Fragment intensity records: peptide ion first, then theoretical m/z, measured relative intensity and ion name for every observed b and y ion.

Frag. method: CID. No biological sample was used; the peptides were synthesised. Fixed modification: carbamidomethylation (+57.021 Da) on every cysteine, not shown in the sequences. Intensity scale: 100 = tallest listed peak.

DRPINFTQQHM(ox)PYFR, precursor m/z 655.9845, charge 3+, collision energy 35
272.135   2 "b2"
433.703   7 "y6++"
482.272   5 "b4"
486.749   100 "b8++"
550.778   5 "b9++"
561.761   5 "y8++"
582.303   43 "y4"
596.315   36 "b5"
612.285   14 "y9++"
619.307   33 "b10++"
692.825   19 "b11++"
729.339   17 "y5"
743.383   7 "b6"
799.383   2 "y12++"
822.883   2 "b13++"
844.431   7 "b7"
847.909   19 "y13++"
866.398   12 "y6"
896.417   10 "b14++"
972.490   14 "b8"
994.456   7 "y7"
1100.548   10 "b9"

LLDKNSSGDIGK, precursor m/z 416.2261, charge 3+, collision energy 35
204.134   1 "y2"
227.175   17 "b2"
245.137   1 "y5++"
288.653   2 "y6++"
317.218   8 "y3"
332.169   1 "y7++"
336.190   1 "b6++"
342.202   1 "b3"
379.706   3 "b7++"
408.217   6 "b8++"
432.245   1 "y4"
453.238   5 "y9++"
465.730   3 "b9++"
489.267   13 "y5"
510.751   100 "y10++"
567.293   27 "y11++"
576.299   3 "y6"
584.340   2 "b5"
777.374   2 "y8"

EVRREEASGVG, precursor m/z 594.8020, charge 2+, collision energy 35
175.108   1 "y2"
232.129   1 "y3"
385.219   2 "b3"
480.746   3 "y9++"
530.281   100 "y10++"
804.385   8 "y8"
957.475   3 "b8"
1014.496   3 "b9"